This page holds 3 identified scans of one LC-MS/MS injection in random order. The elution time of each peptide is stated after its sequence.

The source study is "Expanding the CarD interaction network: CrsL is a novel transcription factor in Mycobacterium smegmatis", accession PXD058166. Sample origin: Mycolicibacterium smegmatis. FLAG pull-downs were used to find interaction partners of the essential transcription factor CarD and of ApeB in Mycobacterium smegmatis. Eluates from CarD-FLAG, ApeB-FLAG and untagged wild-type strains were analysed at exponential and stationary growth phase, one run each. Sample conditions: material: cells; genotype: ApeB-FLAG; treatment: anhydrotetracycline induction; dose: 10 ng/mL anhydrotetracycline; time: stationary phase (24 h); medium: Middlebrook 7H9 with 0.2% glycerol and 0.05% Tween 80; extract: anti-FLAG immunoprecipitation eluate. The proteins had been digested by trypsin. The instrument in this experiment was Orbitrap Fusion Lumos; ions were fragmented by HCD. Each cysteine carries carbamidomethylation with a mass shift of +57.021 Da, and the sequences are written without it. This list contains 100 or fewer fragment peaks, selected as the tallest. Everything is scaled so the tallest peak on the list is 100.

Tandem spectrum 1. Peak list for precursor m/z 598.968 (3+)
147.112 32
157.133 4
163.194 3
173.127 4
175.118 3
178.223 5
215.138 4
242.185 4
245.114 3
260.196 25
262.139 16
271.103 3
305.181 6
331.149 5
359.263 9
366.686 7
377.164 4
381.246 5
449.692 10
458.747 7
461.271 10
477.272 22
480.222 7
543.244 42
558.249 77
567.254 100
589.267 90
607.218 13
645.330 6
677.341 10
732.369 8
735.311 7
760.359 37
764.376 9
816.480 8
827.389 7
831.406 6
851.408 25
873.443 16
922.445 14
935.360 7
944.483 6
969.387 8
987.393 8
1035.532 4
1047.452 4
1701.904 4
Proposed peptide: DYREPVLASSTDGVGTK - 99%
Matched peaks: y1 at 147.112 | y3 at 305.181 | b5²⁺ at 331.149 | int PVLA at 381.246 | y5 at 461.271 | y7 at 677.341 | a6 at 732.369 | b6 at 760.359 | y8 at 764.376 | y9 at 851.408 | b7 at 873.443 | y10 at 922.445 | b8 at 944.483 | y11 at 1035.532
Elution time: 29.0 minutes

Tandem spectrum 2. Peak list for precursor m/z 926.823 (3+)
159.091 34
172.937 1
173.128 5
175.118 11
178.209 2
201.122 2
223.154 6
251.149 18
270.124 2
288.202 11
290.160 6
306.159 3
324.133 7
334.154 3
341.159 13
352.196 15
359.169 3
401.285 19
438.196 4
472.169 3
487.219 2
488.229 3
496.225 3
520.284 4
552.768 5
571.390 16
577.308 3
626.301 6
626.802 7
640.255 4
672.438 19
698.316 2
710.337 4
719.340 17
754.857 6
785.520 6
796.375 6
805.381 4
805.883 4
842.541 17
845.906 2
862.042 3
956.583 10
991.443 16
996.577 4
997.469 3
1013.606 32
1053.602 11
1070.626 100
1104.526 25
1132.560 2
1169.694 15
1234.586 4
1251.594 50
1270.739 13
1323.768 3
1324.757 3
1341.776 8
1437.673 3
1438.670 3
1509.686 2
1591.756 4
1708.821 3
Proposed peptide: HLTPAGPDSDLFWATVGGNGLTGIILR - 99%
Matched peaks: imm W at 159.091 | int TV-CO at 173.128 | y1 at 175.118 | int TV at 201.122 | a2 at 223.154 | b2 at 251.149 | y2 at 288.202 | int FW-CO at 306.159 | int FW at 334.154 | int WAT-H2O at 341.159 | b3 at 352.196 | int WAT at 359.169 | y3 at 401.285 | int PAGPD at 438.196 | b10-H2O²⁺ at 487.219 | b10²⁺ at 496.225 | b5 at 520.284 | b11²⁺ at 552.768 | y5 at 571.390 | b6 at 577.308 | b12²⁺ at 626.301 | b12²⁺ 13C at 626.802 | y6 at 672.438 | b13-H2O²⁺ at 710.337 | b13²⁺ at 719.340 | b14²⁺ at 754.857 | y7 at 785.520 | b15-H2O²⁺ at 796.375 | b15²⁺ at 805.381 | b15²⁺ 13C at 805.883 | y8 at 842.541 | b16-H2O²⁺ at 845.906 | y9 at 956.583 | b10 at 991.443 | y10-NH3 at 996.577 | b20²⁺ at 997.469 | y10 at 1013.606 | y11-NH3 at 1053.602 | y11 at 1070.626 | b11 at 1104.526 | y12 at 1169.694 | b12 at 1251.594 | y13 at 1270.739 | y14-H2O at 1323.768 | y14-NH3 at 1324.757 | y14 at 1341.776 | b13 at 1437.673 | b13 13C at 1438.670 | b15-H2O at 1591.756 | b16 at 1708.821
Elution time: 72.5 minutes

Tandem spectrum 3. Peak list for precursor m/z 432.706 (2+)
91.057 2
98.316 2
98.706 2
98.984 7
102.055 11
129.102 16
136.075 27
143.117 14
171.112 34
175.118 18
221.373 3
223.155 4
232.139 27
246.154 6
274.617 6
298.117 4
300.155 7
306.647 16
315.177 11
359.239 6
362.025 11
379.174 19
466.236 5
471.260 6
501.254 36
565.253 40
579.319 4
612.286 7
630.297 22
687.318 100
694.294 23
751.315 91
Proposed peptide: IGEWM[+15.9949]GR - 99%
Matched peaks: imm E at 102.055 | a2 at 143.117 | b2 at 171.112 | y1 at 175.118 | y2 at 232.139 | y4-NH3²⁺ at 274.617 | b3 at 300.155 | y3-CH4SO at 315.177 | y3 at 379.174 | y4-CH4SO at 501.254 | y4 at 565.253 | y5-CH4SO at 630.297 | y6-CH4SO at 687.318 | y5 at 694.294 | y6 at 751.315
Elution time: 21.1 minutes